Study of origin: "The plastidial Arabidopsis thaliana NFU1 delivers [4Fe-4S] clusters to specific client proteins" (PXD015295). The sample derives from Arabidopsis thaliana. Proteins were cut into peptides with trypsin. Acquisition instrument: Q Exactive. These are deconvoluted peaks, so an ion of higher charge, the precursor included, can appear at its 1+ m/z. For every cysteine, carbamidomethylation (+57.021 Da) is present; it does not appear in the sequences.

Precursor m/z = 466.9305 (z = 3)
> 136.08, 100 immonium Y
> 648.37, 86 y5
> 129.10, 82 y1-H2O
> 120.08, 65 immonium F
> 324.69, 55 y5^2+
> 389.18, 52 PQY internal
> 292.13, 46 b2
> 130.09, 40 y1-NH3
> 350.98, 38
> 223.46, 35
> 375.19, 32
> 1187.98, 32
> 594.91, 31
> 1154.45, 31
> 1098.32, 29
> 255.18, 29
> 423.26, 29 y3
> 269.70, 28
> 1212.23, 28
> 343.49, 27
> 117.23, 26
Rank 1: YQKFALPQYLK
Confidence: 90%
Alternative assignments: none
Modified residues: none
Protein: Alpha-S2-casein (CSN1S2, P02663)
Protein positions: 186-196
Neutral mass: 1397.770 Da
Order not fixed by the main ion series: Y1-Q2, K3-L6, P7-Q8, Y9-K11